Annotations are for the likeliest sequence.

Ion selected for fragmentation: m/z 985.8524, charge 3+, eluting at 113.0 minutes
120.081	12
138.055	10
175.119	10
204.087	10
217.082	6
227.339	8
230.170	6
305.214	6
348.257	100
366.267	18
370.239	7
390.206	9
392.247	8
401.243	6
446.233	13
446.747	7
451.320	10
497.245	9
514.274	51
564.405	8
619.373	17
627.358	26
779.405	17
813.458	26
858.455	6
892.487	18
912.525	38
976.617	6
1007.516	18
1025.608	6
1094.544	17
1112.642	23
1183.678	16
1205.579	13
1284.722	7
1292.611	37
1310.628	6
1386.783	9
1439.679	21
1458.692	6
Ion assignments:
immonium F	120.08
y1	175.12
int SE	217.08
cleaved tag	305.21
a1	348.26
y4-NH3	497.25
y4	514.27
b4	619.37
y5	627.36
b5	779.41
y7	813.46
b6	892.49
y8	912.53
b7	1007.52
y9	1025.61
b8	1094.54
y10	1112.64
y11	1183.68
b9-H2O	1205.58
y12	1284.72
b10-H2O	1292.61
b10	1310.63
b11-H2O	1439.68
First choice: [+304.2071]-ASGVC[+57.0215]IDSESFLTTASIVSVLPQNR
Probability correct: 0.99
Lower-ranked matches: nothing close
Molecular formula: C121[13C]7H212N32[15N]2O43S
Calculated monoisotopic mass: 2954.5344 Da
Error: +0.3 ppm
Bond coverage: 15 of 24
Organism: Rattus norvegicus

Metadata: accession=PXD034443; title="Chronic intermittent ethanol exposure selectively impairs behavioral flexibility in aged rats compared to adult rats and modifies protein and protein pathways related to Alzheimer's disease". The sample under study is from Rattus norvegicus. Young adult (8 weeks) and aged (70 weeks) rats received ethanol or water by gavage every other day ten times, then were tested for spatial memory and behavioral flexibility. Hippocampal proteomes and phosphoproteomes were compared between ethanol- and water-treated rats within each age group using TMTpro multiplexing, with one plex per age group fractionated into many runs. The sample: material: hippocampus; time: aged (70 weeks old at start); tmt mix: ethanol gavage and water gavage rats; fraction: 9. Proteolysis: trypsin. The instrument used was Q Exactive HF.